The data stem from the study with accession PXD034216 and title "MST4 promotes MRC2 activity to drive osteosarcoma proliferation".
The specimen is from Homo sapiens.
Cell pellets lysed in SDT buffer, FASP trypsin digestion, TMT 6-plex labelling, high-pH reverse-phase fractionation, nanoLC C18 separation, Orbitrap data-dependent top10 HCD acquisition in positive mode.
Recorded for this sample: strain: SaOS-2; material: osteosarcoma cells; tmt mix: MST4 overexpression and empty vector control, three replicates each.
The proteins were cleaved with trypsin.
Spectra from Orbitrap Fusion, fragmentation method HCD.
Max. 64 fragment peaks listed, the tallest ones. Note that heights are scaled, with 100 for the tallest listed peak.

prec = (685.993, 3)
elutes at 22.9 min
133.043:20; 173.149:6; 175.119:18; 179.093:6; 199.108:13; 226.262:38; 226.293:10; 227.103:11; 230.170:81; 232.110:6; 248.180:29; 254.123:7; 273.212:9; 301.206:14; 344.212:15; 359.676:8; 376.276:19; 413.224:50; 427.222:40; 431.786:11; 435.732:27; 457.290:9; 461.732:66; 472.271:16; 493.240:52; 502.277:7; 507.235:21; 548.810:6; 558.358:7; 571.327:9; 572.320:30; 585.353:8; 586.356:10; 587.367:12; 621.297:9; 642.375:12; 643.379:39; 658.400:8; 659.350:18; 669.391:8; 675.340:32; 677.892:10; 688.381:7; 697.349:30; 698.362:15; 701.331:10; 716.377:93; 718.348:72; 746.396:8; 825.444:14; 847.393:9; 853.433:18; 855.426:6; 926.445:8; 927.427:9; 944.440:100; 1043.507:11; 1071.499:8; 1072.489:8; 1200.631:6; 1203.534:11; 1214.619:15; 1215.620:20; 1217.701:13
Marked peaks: 175.119: y1 +R; 621.297: y6; 718.348: y7 +P; 359.676: y7^2+; 847.393: y8 +E; 944.440: y9 +P; 1043.507: y10 +V; 1203.534: y11 +C[+57.0215]; 344.212: b1 +[+229.1629]-N; 457.290: b2 +L; 572.320: b3 +D; 659.350: b4 +S; 716.377: b5 +G; 853.433: b6 +H; 427.222: b6^2+; 507.235: b7^2+ +C[+57.0215]; 701.331: y7-NH3; 926.445: y9-H2O; 927.427: y9-NH3; 698.362: b5-H2O; 688.381: a5; 825.444: a6; 133.043: imm C(cam); 230.170: whole tag
Ranked matches:
1. [+229.1629]-NLDSGHC[+57.0215]VPEPSSSGQR (99%)
Formula: C80[13C]4H135N26[15N]O31S | Explained intensity: 49% | Backbone bonds with an ion: 12 of 16 | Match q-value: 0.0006 | Source protein: Protein PRRC2A (PRRC2A, P48634) | Residues: 1815-1831 | Species: Homo sapiens | Neutral mass: 2054.957 Da | Order not shown by the fragments: S12-Q16